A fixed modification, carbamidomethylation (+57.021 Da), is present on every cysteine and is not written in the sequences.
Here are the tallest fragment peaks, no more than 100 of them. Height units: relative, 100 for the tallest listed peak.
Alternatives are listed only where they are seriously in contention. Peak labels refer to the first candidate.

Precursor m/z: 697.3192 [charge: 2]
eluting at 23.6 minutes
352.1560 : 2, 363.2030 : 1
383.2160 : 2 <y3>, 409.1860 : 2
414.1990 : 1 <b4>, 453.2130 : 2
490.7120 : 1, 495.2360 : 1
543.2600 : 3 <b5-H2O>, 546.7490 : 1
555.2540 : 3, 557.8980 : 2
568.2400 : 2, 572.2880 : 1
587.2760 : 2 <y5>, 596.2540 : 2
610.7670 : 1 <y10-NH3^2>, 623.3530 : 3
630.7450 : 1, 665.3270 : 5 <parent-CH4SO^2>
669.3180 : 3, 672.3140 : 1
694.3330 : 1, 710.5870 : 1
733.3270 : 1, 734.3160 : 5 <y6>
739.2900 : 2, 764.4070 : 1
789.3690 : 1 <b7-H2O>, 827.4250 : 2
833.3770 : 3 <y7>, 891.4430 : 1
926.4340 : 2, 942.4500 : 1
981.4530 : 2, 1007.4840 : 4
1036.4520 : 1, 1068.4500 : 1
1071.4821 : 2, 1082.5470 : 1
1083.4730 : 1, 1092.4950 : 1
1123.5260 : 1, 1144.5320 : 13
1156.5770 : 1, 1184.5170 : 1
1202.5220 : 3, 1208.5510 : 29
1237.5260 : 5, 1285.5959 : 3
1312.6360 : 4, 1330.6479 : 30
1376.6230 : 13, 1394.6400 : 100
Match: GVEQFVM[+15.9949]GM[+15.9949]AHR (prob. 90%)
Modifications: oxidation on M7 and oxidation on M9
Molecular formula: C58H92N18O18S2
Matched intensity: 8%
Cleavages seen: 5 of 11
Neutral mass: 1392.624 Da
Order taken from the database: G1-Q4, G8-M9, A10-R12
Likely also present: SVHEDGM[+15.9949]FLTSR [z=2] - 453.21 = b4 | 568.24 = b5 | 623.35 = y5 | 1071.48 = y9

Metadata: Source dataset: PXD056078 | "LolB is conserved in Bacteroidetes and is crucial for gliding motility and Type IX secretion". Sample organism: Flavobacterium johnsoniae. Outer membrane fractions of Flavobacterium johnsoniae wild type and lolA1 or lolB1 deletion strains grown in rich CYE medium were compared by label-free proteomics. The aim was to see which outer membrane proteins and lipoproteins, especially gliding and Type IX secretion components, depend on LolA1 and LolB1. The peptides come from proteins digested with trypsin. The instrument in this experiment was timsTOF Pro.